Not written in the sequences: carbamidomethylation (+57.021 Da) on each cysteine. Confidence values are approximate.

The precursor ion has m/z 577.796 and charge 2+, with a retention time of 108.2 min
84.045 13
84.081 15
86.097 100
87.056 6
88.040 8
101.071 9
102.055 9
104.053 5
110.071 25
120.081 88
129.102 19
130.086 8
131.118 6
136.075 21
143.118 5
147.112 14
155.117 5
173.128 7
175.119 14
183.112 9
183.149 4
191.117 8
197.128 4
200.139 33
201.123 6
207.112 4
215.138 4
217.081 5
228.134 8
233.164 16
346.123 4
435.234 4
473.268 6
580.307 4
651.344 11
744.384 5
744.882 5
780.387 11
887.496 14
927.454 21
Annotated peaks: 84.045 is imm. E-H2O, 86.097 is imm. L/I, 87.056 is a1+, 102.055 is imm. E, 120.081 is imm. F, 136.075 is imm. Y, 175.119 is y1+, 200.139 is a2+, 228.134 is b2+, 580.307 is y4+, 651.344 is y5+, 780.387 is y6+, 927.454 is y7+
Ranking:
- NLFEAYIER, very high, 99%
Modified residues: none
Intensity explained: 60%
Bond coverage: 5 of 8
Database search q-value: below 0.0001
Measured neutral mass: 1153.577 Da
Order taken from the database: N1-L2, Y6-E8

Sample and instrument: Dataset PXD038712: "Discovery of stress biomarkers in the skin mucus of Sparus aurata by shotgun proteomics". The sample derives from Sparus aurata. Enzymatic digestion was performed using trypsin. Spectra were acquired on Q Exactive.